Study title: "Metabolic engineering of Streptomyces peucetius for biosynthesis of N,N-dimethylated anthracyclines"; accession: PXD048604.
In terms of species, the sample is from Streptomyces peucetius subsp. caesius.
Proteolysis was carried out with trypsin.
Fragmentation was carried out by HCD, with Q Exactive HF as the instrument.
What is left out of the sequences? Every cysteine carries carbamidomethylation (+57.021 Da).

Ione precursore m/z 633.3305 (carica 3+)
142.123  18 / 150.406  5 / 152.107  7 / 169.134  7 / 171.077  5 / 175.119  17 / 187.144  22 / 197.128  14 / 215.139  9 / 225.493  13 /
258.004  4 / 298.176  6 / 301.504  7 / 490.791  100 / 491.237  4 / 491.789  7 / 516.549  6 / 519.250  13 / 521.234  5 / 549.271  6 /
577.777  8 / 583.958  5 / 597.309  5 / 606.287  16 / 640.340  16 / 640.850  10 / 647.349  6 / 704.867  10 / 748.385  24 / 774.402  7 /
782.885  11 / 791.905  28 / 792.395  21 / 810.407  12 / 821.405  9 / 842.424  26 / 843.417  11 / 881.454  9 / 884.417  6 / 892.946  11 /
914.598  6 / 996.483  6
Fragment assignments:
y1+ +R 175.12
y8++ 490.79
y11++ +SPD 640.34
y12++ +E 704.87
y13++ +S 748.39
y14++ +S 791.91
y15++ +T 842.42
y16++ +T 892.95
b2+ +LT 215.14
b11++ 606.29
b2-H2O+ 197.13
b3-H2O+ 298.18
a2+ 187.14
ID: LTTSSESPDHRNVVTVR - 99%
Theoretical neutral mass: 1896.9654 Da
Error: +2.3 ppm
Share of listed intensity explained: 55%
Backbone bonds with an ion: 9 of 16
Organism: Streptomyces peucetius
Measured neutral mass: 1896.970 Da
Residues the ladder does not order: S7-D9, H10-R11, N12-V16